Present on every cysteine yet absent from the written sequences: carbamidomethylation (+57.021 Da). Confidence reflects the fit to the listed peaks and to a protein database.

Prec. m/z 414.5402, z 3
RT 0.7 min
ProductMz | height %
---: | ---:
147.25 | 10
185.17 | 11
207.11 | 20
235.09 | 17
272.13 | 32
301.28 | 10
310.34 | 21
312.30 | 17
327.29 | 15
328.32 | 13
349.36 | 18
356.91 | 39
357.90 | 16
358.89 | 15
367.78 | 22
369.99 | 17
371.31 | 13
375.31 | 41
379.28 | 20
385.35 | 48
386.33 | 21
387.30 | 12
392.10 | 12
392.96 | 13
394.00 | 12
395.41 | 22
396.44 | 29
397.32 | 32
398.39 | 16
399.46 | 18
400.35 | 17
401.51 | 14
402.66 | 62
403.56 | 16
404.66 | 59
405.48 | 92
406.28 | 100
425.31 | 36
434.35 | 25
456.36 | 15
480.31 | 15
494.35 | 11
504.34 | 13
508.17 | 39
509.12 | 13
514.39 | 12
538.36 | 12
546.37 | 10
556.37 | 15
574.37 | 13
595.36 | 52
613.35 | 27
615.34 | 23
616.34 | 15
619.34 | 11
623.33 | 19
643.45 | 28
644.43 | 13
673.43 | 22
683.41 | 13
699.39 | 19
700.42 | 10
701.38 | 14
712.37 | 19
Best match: HSLGLDDESLR
ID confidence: good
Runners-up: none
Modifications: none
Share of listed intensity explained: 20%
Measured neutral mass: 1240.599 Da
Residues whose order the peaks leave open: H1-L5, S9-R11
What each peak is: b2-18 = 207.11, y5^2+ or a3 = 310.34, b6^2+ = 312.30, y6^2+ = 367.78, b7^2+ = 369.99, y3 = 375.31, b8-18^2+ = 425.31, b8^2+ = 434.35, y4 = 504.34, b5 = 508.17, b5 isotope = 509.12, y5 = 619.34, b6 = 623.33

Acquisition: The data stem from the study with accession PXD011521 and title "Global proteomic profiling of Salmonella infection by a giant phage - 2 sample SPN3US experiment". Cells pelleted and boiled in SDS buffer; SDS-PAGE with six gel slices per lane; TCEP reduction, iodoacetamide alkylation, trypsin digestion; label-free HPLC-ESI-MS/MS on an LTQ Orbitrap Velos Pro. Proteins were cut into peptides with trypsin. Spectrometer: LTQ Orbitrap Velos. MS2 resolution: low (0.5 m/z tolerance).